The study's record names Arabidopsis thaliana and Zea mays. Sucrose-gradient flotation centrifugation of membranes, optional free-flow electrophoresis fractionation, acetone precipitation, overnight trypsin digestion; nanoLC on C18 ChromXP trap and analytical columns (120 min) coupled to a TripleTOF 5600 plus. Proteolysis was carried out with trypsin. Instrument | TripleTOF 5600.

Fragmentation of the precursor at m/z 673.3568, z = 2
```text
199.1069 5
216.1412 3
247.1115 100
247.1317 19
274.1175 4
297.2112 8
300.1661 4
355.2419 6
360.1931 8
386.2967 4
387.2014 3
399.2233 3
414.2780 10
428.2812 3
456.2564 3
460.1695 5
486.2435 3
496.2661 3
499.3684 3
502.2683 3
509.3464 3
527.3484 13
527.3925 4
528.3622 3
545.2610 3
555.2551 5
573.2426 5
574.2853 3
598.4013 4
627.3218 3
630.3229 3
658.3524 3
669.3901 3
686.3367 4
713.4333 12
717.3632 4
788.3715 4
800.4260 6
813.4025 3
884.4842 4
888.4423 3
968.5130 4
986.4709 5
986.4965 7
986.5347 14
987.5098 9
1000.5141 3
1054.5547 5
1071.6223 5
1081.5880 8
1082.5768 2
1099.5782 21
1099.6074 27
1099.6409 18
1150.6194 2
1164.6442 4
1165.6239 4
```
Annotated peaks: [(199.1069, "b2-NH3"), (216.1412, "b2"), (247.1115, "y2"), (360.1931, "y3"), (399.2233, "internal VIAD"), (414.2780, "b4"), (499.3684, "a5"), (509.3464, "b5-H2O"), (527.3484, "b5"), (598.4013, "b6"), (713.4333, "b7"), (800.4260, "b8"), (968.5130, "b10-H2O"), (986.4965, "b10"), (1071.6223, "a11"), (1081.5880, "b11-H2O"), (1082.5768, "b11-NH3"), (1099.6074, "b11")]
Candidate peptides:
* SKVVIADSGELPM [near certain, 99%]
Mods: none | Molecular formula: C58H100N14O20S | Calculated mass: 1344.6959 Da | Precursor mass error: +2.3 ppm | Cleavages seen: 8 of 12 | Precursor neutral mass: 1344.699 Da | Order not fixed by the main ion series: S1-K2, G9-E10, P12-M13